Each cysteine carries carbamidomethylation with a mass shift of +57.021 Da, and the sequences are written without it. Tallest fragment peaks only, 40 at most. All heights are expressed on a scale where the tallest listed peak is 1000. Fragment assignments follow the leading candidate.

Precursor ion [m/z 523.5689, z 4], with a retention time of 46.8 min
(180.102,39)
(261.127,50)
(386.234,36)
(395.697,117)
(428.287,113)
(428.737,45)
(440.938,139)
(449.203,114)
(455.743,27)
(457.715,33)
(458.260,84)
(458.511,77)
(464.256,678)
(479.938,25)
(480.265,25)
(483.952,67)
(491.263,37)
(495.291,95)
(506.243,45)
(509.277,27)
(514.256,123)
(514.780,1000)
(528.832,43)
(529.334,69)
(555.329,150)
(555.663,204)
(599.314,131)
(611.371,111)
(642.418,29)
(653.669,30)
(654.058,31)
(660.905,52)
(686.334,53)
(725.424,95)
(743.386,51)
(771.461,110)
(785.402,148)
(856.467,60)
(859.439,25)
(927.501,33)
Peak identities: 428.287: y4, 529.334: y5 +T, 642.418: y6 +I, 771.461: y7 +E, 386.234: y7^2, 611.371: b13^2, 660.905: b14^2 +V, 440.938: b14^3, 725.424: b15^2 +E, 483.952: b15^3, 555.329: b17^3 +IT, 654.058: b20^3 +PAK, 555.663: b17^3 13C
Leading candidate: VVKGSVPGKVGNVVEITPAKL (0.90)
Modified residues: none | Chemical formula: C95H167N25O27 | Monoisotopic mass: 2090.2463 Da | Bond coverage: 6 of 20 | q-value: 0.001 | Measured neutral mass: 2090.246 Da | Stretches of unproven order: V1-V13, P18-K20

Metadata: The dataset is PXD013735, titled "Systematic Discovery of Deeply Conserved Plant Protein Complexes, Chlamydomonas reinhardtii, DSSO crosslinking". The biological source of the sample is Chlamydomonas reinhardtii. The sample: run type: fraction series; strain: UTEX 90; material: whole-cell native extract; treatment: DSSO crosslinking (0.5 mM, 1 hour); extract: size exclusion chromatography fraction of native extract; fraction: SEC fraction 14. Peptides were produced with chymotrypsin as the protease. Acquisition details: instrument Orbitrap Fusion Lumos, fragmentation CID.